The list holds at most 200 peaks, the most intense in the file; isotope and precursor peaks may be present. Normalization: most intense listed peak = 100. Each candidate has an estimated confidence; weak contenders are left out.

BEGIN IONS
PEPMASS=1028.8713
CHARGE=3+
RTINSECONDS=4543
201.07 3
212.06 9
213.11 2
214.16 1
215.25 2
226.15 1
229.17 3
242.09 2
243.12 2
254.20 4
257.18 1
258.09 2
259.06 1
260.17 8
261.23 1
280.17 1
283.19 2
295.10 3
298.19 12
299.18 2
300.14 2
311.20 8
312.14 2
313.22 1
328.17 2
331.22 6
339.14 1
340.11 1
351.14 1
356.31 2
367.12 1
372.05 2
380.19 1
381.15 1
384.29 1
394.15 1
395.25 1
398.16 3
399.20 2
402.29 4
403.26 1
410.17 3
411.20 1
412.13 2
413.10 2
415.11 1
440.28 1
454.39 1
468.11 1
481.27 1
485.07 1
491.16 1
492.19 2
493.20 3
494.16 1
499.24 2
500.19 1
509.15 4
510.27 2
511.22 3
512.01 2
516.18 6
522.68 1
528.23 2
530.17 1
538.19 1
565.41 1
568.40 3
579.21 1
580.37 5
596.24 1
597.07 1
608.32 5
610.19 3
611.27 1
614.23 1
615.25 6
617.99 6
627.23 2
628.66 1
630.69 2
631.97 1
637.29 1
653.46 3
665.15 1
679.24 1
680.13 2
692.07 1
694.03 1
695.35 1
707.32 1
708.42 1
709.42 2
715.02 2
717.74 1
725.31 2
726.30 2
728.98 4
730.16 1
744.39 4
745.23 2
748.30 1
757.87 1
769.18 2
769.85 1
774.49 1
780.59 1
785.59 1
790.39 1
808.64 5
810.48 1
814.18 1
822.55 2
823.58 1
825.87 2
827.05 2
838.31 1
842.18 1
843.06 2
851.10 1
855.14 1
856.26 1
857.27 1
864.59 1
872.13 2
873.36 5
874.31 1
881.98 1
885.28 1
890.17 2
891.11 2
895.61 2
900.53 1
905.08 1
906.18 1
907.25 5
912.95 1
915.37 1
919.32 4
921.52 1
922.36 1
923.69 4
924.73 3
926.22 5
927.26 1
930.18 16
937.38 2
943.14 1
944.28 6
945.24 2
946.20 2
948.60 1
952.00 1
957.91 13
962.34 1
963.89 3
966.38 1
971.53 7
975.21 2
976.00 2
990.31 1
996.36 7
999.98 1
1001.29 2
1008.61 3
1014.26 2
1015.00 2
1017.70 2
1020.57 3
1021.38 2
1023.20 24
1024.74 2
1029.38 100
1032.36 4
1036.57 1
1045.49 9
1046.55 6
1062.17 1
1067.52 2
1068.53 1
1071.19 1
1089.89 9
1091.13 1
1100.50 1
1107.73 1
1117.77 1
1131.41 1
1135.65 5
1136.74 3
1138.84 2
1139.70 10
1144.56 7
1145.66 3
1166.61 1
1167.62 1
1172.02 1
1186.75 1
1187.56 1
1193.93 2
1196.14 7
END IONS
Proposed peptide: VPTPNVSLVDLVAELNQEVTAEEVNAALK and a sodium ion in place of a proton (+21.982 Da), position not fixed by the fragments (90%)
Protein match: Glyceraldehyde-3-phosphate dehydrogenase 1 (gapA, P09124)
Location: 234-262
Protein's organism: Bacillus subtilis
Precursor neutral mass: 3083.592 Da
Marked peaks:
* 243.12 = y2-17
* 260.17 = y2
* 298.19 = b3
* 331.22 = y3
* 402.29 = y4
* 403.26 = y4 isotope
* 499.24 = y5-17
* 509.15 = b5
* 510.27 = b5 isotope
* 516.18 = y5
* 608.32 = b6
* 615.25 = y6
* 695.35 = b7
* 744.39 = y7
* 745.23 = y7 isotope
* 822.55 = b16-18^2+
* 825.87 = y15^2+
* 873.36 = y8
* 874.31 = y8 isotope
* 895.61 = b17^2+
* 926.22 = y17^2+
* 1020.57 = b19^2+
* 1045.49 = y10
* 1046.55 = y10 isotope
* 1089.89 = y20^2+
* 1135.65 = b11
* 1136.74 = b11 isotope
* 1144.56 = y11
* 1145.66 = y11 isotope

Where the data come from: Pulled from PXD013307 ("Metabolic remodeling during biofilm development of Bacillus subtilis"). Species: Bacillus subtilis subsp. subtilis NCIB 3610 = ATCC 6051 = DSM 10. Sample details: strain: NCIB 3610; material: pellicle biofilm cells; time: 32 h. Proteins were subjected to digestion with trypsin. MS2 fragmentation method: HCD. Expect fragment mass errors of up to 0.5 m/z.